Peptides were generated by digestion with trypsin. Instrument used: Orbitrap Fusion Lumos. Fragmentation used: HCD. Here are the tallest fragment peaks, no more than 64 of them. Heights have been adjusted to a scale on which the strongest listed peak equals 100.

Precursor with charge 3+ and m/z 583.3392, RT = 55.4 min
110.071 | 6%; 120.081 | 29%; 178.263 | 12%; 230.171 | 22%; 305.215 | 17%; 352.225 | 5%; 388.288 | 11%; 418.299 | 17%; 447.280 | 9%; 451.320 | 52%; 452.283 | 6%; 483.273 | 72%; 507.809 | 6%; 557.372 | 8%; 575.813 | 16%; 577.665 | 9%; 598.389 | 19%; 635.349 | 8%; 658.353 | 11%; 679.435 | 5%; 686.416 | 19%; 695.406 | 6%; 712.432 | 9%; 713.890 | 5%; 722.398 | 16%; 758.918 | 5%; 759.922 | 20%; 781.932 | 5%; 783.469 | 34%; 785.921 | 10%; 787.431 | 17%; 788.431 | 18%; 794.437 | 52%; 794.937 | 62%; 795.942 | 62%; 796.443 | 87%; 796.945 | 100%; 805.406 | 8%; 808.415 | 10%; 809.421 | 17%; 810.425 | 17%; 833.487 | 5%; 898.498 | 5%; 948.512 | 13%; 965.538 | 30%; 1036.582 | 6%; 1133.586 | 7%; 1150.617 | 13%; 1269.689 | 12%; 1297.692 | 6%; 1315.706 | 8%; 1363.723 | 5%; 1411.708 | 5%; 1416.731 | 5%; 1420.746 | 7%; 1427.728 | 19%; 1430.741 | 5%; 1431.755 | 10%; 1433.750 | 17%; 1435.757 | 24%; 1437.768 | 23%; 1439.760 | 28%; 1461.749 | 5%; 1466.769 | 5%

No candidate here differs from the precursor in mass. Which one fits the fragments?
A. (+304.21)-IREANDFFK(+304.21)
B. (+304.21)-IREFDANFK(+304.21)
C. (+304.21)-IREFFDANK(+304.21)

B. Ion matches (b and y): 7 for A, 13 for B and 5 for C.

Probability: 0.99
Fragment ions: {"y1+": 451.32, "y2+": 598.39, "y3+": 712.43, "y4+": 783.47, "y5+": 898.50, "b1+": 418.30, "b3++": 352.23, "b5+": 965.54, "b5++": 483.27, "b6+": 1036.58, "b7+": 1150.62, "b7++": 575.81, "b8+": 1297.69, "y3-NH3+": 695.41, "b2-NH3+": 557.37, "b3-NH3+": 686.42, "b4-NH3+": 833.49, "b5-NH3+": 948.51, "b7-NH3+": 1133.59, "a8+": 1269.69, "precursor-NH3+++": 577.67, "imm. F": 120.08, "whole tag": 305.22}